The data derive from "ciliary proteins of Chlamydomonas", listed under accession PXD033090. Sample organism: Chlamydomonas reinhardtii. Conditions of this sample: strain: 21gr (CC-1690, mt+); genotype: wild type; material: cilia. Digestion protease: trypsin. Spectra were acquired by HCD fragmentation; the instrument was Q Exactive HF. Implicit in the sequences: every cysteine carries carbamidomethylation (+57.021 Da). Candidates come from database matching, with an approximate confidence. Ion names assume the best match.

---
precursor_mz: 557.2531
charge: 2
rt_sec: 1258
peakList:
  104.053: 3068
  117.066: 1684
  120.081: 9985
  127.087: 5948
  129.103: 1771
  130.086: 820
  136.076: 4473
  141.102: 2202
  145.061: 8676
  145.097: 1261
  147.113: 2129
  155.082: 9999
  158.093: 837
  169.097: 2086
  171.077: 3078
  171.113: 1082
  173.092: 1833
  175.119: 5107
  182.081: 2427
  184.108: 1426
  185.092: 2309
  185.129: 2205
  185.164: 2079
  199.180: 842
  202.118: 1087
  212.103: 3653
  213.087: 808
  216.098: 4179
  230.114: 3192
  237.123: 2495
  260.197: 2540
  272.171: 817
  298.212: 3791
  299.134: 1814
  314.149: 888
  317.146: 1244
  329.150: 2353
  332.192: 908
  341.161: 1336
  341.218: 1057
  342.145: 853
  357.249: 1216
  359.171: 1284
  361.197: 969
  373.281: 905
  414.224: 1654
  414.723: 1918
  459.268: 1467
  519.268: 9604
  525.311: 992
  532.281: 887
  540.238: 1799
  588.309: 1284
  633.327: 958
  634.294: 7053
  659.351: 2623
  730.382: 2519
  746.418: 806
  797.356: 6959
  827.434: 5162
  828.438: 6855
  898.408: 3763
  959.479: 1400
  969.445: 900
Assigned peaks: 175.119 = y1 +R; 361.197 = y2 +W; 519.268 = y4 +GT; 634.294 = y5 +D; 797.356 = y6 +Y; 898.408 = y7 +T; 969.445 = y8 +A; 145.061 = b2 +SG; 216.098 = b3 +A; 317.146 = b4 +T; 158.093 = y1-NH3; 299.134 = b4-H2O; 117.066 = a2; 212.103 = int. GAT-H2O; 230.114 = int. GAT; 136.076 = imm Y
Possible sequences:
1. SGATYDGTWR 99%
Modifications: none; Chemical formula: C48H68N14O17; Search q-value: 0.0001; Organism: Chlamydomonas reinhardtii; Precursor neutral mass: 1112.492 Da
Another precursor seems to contribute: GPMPAAEAAAAR [z=2] - 155.082 = b2; 459.268 = y5; 588.309 = y6; 659.351 = y7; 730.382 = y8; 827.434 = y9